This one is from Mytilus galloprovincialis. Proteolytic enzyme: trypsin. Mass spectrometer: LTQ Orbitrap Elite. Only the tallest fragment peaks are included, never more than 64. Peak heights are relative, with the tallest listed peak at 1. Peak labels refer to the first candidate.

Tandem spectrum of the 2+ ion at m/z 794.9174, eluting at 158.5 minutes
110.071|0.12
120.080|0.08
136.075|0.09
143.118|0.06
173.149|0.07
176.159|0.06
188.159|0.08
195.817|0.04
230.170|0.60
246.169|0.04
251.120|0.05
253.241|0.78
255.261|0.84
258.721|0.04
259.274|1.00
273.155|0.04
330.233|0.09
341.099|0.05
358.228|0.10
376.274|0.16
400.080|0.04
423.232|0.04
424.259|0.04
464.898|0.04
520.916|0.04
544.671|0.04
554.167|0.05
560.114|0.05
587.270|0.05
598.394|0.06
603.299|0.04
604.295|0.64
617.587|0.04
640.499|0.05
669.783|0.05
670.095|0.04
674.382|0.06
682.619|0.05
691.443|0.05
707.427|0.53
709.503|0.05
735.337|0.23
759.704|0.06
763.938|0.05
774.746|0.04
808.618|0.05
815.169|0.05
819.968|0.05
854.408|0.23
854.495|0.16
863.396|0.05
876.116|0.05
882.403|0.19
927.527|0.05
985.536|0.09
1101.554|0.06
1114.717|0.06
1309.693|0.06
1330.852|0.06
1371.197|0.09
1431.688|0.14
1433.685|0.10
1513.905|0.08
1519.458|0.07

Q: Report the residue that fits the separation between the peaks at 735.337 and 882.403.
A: They sit 147.066 apart, and that matches phenylalanine (F) (residue mass 147.068).

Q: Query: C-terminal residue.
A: That is lysine (K).

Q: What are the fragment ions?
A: 376.274 (y1), 707.427 (y4), 854.495 (y5), 985.536 (y6), 358.228 (b1), 604.295 (b3), 735.337 (b4), 882.403 (b5), 587.270 (b3-17), 330.233 (a1), 854.408 (a5), 120.080 (immonium F), 230.170 (intact tag)

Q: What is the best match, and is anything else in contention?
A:
#1 (tmt)-QMDMFPSFK(tmt) | very strong

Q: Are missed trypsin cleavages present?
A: The peptide contains none.

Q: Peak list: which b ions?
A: b1, b3, b4 and b5.

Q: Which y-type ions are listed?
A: y1, y4, y5 and y6.